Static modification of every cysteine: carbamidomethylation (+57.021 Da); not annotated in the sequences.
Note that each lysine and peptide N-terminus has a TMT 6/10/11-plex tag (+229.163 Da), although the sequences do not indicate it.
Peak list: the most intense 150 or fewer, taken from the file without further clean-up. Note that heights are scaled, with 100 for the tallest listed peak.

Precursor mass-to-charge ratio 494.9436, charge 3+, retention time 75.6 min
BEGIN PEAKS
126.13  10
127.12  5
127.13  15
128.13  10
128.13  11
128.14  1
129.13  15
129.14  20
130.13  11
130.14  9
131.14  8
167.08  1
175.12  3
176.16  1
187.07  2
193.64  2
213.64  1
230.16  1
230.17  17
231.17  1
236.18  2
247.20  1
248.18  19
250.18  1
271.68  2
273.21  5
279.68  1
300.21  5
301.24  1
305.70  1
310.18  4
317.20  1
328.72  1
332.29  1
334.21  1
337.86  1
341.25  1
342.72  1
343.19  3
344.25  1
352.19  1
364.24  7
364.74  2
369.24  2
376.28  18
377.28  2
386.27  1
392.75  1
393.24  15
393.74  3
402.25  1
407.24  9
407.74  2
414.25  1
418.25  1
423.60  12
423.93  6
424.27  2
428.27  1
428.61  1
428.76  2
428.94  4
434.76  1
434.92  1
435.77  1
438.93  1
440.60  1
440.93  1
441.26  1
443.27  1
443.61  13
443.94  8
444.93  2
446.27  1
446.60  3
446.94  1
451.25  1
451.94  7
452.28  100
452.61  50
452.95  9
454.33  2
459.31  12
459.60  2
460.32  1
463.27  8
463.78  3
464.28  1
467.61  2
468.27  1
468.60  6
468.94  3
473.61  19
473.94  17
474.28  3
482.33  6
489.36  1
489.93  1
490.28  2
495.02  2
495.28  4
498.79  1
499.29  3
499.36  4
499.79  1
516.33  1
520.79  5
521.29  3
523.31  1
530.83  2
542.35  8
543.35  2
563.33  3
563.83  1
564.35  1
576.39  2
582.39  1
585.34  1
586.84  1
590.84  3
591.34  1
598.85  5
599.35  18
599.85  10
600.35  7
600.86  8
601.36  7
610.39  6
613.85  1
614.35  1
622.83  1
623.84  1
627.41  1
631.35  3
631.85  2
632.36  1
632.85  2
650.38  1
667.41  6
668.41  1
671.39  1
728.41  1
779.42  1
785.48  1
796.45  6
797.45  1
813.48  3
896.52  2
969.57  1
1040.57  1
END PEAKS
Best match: RLQGEM(ox)M(ox)K
Posterior probability: 90%
Modified residues: oxidation on M6 and oxidation on M7
Elemental formula: C56[13C]8H113N15[15N]2O18S2
Error: -0.7 ppm
Matched intensity: 36%
Source protein: Vesicle-associated membrane protein-associated protein A (VAPA, Q9P0L0)
Position in protein: 181-188
Protein's organism: Homo sapiens
Measured neutral mass: 1481.809 Da
Marked peaks: 126.13 is tag reporter; 127.12 is tag reporter; 127.13 is tag reporter; 128.13 is tag reporter; 128.13 is tag reporter; 128.14 is tag reporter; 129.13 is tag reporter; 129.14 is tag reporter; 130.13 is tag reporter; 130.14 is tag reporter; 131.14 is tag reporter; 193.64 is b1²⁺; 230.17 is tag ion; 231.17 is tag ion 13C; 250.18 is b2²⁺; 305.70 is b3-NH3²⁺; 334.21 is b4-NH3²⁺; 342.72 is b4²⁺; 376.28 is y1; 377.28 is y1 13C; 386.27 is b1; 407.24 is b5²⁺; 407.74 is b5²⁺ 13C; 459.31 is y2-CH4SO; 460.32 is y2-CH4SO 13C; 473.61 is precursor-CH4SO³⁺; 473.94 is precursor-CH4SO³⁺ 13C; 474.28 is precursor-CH4SO³⁺ 13C2; 482.33 is b2-NH3; 499.36 is b2; 523.31 is y2; 610.39 is b3-NH3; 627.41 is b3; 667.41 is b4-NH3; 668.41 is b4-NH3 13C; 785.48 is a5; 796.45 is b5-NH3; 797.45 is b5-NH3 13C; 813.48 is b5; 896.52 is b6-CH4SO

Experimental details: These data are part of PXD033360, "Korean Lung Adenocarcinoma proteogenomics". The material is from Homo sapiens. Sample conditions: material: lung tissue; clinical group: never-smoker lung adenocarcinoma without EGFR or ALK alteration; extract: tryptic peptides, high-pH reversed-phase fraction, global proteome; fraction: 19. The proteins were cleaved with trypsin. Peptides were fragmented with HCD and the spectra were recorded on Q Exactive.